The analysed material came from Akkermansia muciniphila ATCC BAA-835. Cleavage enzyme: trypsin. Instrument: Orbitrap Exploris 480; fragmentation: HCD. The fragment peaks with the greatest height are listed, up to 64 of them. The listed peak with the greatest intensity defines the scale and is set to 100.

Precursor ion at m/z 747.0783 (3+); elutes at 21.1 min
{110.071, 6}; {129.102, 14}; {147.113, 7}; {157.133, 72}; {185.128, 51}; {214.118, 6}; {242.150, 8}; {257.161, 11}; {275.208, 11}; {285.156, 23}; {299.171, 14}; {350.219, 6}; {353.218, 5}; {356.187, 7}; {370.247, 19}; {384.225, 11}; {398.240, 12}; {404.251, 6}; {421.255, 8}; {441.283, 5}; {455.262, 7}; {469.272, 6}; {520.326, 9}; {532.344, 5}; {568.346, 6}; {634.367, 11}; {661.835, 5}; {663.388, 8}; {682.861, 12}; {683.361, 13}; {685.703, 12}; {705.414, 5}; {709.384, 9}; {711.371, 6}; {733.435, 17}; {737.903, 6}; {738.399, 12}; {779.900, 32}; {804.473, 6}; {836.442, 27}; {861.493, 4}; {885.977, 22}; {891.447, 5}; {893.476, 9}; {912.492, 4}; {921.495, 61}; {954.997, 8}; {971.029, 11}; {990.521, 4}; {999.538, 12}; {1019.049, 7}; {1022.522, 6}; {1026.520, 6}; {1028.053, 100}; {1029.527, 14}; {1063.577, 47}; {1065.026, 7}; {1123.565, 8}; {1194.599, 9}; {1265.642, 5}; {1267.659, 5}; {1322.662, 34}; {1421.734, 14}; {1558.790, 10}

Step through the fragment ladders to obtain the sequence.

Neutral mass 2238.213 Da (precursor m/z 747.0783, 3+).

y ions in order from the C-terminus, measured from water plus a proton (19.018):
y1 147.113: +128.095 = K
y2 275.208: +128.095 = K
y3 404.251: +129.043 = E
y4 532.344: +128.093 = K
y5 663.388: +131.044 = M
y7 893.476: +230.088 = a gap (could be E + T, in either order)
y8 1022.522: +129.046 = E
y9 1123.565: +101.043 = T
y10 1194.599: +71.034 = A
y11 1265.642: +71.043 = A
y12 1322.662: +57.020 = G
y13 1421.734: +99.072 = V
y14 1558.790: +137.056 = H
Difference between MH+ and the last y ion: 680.43 = an unresolved gap

b ladder as read from the N-terminus, with a proton (1.007) as the base:
b2 185.128: +184.121 = a gap (could be A + L/I, in either order)
b3 242.150: +57.022 = G
b4 299.171: +57.021 = G
b5 398.240: +99.069 = V
b7 568.346: +170.106 = a gap (could be A + V, or G + L/I, in either order)

Between the cleavages of b 568.346 and y 1558.790, by the precursor mass: 113.09 = L/I

So far the sequence reads [gap 184.121]GGV[gap 170.106]LHVGAATE[gap 230.088]MKEKK, with masses in place of the unread parts. L is written for L/I.

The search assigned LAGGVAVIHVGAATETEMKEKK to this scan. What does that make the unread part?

184.121 Da is LA, whose residues add up to 184.121.
170.106 Da is AV, whose residues add up to 170.106.
230.088 Da is TE, whose residues add up to 230.090.
The peptide's calculated mass is 2238.204 Da.

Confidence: very strong, 99%
Peaks accounted for:
ion	m/z
y20++	1028.053
a2	157.133
y17++	921.495
b2	185.128
y21++	1063.577
y12	1322.662
y14++	779.900
y15++	836.442
AGGV internal	285.156
y16++	885.977
a5	370.247
y1-H2O	129.102
b4	299.171
y13	1421.734
y20+++	685.703
b5	398.240
y19++	999.538
y18++	971.029
y2	275.208
y14	1558.790
y10	1194.599
y21+++	709.384
y7	893.476
AVIH internal	421.255
b3	242.150
y5	663.388
y9	1123.565
y20-H2O++	1019.049
y1	147.113
VIH internal	350.219
immonium H	110.071
y13++	711.371
y3	404.251
b7	568.346
y8	1022.522
GGV internal	214.118
y12++	661.835
y11	1265.642
y4	532.344
y17-H2O++	912.492